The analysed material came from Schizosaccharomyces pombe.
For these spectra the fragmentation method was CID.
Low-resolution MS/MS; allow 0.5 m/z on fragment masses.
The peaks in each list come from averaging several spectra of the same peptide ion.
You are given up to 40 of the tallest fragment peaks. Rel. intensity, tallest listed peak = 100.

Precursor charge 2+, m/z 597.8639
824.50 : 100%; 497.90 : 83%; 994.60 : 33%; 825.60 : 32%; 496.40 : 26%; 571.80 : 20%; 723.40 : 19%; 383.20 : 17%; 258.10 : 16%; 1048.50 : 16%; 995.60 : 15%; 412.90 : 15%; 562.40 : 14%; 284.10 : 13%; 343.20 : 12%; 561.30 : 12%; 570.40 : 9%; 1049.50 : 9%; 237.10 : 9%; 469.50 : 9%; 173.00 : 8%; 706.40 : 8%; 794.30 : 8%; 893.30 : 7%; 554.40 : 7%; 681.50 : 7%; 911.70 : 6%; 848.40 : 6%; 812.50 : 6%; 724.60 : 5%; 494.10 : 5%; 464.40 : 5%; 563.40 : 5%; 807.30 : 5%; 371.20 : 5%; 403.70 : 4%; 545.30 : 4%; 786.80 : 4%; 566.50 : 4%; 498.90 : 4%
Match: SLGITQVLVHK (prob. 0.99)
Modified residues: none; Protein match: Uncharacterized protein C11D3.15 (SPAC11D3.15, Q10094)
Peak labels:
824.50 : 100% y7; 497.90 : 83% y9²⁺; 994.60 : 33% y9; 825.60 : 32% y7 iso1; 496.40 : 26% y4; 571.80 : 20% ?; 723.40 : 19% y6; 383.20 : 17% y3; 258.10 : 16% b3; 1048.50 : 16% b10; 995.60 : 15% y9 iso1; 412.90 : 15% y7²⁺; 562.40 : 14% ?; 284.10 : 13% y2; 343.20 : 12% a4; 561.30 : 12% ?; 570.40 : 9% ?; 1049.50 : 9% b10 iso1; 237.10 : 9% ?; 469.50 : 9% y8²⁺; 173.00 : 8% a2; 706.40 : 8% y6-NH3; 794.30 : 8% b8-H2O; 893.30 : 7% ?; 554.40 : 7% y10²⁺; 681.50 : 7% b7-H2O; 911.70 : 6% b9; 848.40 : 6% ?; 812.50 : 6% b8; 724.60 : 5% y6 iso1; 494.10 : 5% ?; 464.40 : 5% ?; 563.40 : 5% ?; 807.30 : 5% ?; 371.20 : 5% b4; 403.70 : 4% y7-H2O²⁺; 545.30 : 4% y10-H2O²⁺; 786.80 : 4% ?; 566.50 : 4% ?; 498.90 : 4% ?